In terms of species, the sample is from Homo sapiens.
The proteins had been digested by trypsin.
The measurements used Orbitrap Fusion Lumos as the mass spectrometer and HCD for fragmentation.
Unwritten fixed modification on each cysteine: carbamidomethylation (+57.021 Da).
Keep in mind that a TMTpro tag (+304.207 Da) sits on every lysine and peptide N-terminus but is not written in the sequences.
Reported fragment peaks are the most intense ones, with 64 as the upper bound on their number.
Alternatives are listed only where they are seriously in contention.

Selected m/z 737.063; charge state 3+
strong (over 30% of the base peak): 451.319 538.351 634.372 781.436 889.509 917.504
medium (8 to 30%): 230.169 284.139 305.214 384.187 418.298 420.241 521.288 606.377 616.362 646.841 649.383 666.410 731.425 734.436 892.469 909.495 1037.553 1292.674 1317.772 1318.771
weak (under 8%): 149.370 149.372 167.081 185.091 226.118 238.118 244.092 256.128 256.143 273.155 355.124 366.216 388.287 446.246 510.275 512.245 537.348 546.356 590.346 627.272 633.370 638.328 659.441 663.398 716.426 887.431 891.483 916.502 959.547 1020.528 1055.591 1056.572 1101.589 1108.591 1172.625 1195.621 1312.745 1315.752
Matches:
* DTLPWPSAQQDQSK 0.99
Formula: C85[13C]14H155N21[15N]4O31 | Share of listed intensity explained: 78% | Backbone bonds with an ion: 13 of 13 | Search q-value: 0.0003 | Neutral mass: 2208.167 Da | Order not fixed by the main ion series: none
Peak identities: {"167.081": "PS-18 internal", "185.091": "PS internal", "238.118": "PSA-18 internal", "244.092": "QD internal", "256.128": "PSA internal", "256.143": "PW-28 internal", "284.139": "PW internal", "305.214": "whole tag", "384.187": "PSAQ internal", "420.241": "b1", "446.246": "y5-18^2", "451.319": "y1", "510.275": "y6-18^2", "512.245": "PSAQQ internal", "521.288": "b2", "538.351": "y2", "606.377": "a3", "616.362": "b3-18", "627.272": "PSAQQD internal", "634.372": "b3", "638.328": "y9-17^2", "646.841": "y9^2", "649.383": "y3-17", "666.410": "y3", "731.425": "b4", "781.436": "y4", "889.509": "a5", "891.483": "y5-18", "892.469": "y5-17", "909.495": "y5", "917.504": "b5", "1020.528": "y6-17", "1037.553": "y6", "1101.589": "b7", "1108.591": "y7", "1172.625": "b8", "1195.621": "y8", "1292.674": "y9"}